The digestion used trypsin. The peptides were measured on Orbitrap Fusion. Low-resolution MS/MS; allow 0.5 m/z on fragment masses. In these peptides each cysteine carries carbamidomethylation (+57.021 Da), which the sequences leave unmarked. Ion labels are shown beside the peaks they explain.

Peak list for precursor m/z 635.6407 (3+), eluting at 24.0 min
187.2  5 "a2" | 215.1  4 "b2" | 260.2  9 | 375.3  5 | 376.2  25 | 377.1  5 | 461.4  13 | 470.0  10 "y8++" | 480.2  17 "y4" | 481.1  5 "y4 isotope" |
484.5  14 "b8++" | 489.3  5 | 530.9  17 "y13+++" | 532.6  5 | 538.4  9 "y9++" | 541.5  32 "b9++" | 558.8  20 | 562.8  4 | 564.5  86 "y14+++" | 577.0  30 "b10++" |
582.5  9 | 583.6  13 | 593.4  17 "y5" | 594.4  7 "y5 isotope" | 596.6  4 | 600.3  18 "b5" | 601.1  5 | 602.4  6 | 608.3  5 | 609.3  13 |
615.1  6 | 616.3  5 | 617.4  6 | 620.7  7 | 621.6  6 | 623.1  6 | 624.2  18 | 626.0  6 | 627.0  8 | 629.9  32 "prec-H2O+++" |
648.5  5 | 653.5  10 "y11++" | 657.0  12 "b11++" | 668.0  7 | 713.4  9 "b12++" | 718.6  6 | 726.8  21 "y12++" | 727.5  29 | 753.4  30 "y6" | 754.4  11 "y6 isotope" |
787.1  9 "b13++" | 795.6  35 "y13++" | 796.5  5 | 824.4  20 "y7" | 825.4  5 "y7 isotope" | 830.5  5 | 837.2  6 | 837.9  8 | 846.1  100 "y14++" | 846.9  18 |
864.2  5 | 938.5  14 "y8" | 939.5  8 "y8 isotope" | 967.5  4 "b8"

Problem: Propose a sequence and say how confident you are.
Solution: TITHFTEHNACLFSAR
Confidence in the match: 99%

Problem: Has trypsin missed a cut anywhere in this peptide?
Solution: Missed cleavages: none.

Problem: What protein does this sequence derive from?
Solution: Microcompartment protein EutL (eutL, A0AAC9QXG6), residues 98 to 113.

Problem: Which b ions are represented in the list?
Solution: b2, b5, b8, b9, b10, b11, b12 and b13.